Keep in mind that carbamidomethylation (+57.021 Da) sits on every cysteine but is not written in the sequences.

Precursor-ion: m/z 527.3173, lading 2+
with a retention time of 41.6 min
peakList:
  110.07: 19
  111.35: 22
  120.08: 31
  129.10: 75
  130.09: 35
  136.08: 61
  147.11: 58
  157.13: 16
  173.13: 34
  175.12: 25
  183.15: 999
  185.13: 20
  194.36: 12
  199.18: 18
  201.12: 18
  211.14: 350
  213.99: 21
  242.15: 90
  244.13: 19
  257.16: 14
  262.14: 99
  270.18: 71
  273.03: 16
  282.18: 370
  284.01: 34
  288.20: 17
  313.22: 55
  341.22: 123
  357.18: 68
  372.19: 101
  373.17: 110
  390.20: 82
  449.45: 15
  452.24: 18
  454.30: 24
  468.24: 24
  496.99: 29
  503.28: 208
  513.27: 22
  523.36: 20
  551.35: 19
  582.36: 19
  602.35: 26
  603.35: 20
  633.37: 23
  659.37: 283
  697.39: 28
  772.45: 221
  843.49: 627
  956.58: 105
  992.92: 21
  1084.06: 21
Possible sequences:
1) PIALGVLQDK - 99%
Modifications: none
Calculated mass: 1052.6230 Da
Mass error: -2.8 ppm
Bond coverage: 9 of 9
Protein: Ubiquitin-like protein 7 (UBL7, Q96S82)
Location: 154-163
Protein's organism: Homo sapiens
Neutral mass: 1052.620 Da
Assignments:
- 147.11: y_1
- 262.14: y_2
- 390.20: y_3
- 503.28: y_4
- 602.35: y_5
- 659.37: y_6
- 772.45: y_7
- 843.49: y_8
- 956.58: y_9
- 211.14: b_2
- 282.18: b_3
- 551.35: b_6
- 129.10: y_1-H2O
- 130.09: y_1-NH3
- 244.13: y_2-H2O
- 372.19: y_3-H2O
- 373.17: y_3-NH3
- 183.15: a_2
- 523.36: a_6
- 157.13: internal IA-CO
- 185.13: internal IA
- 242.15: internal LQ
- 270.18: internal LGV
- 341.22: internal VLQ
- 357.18: internal LQD

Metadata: The sample analysed here came from Homo sapiens. Frag. method: HCD.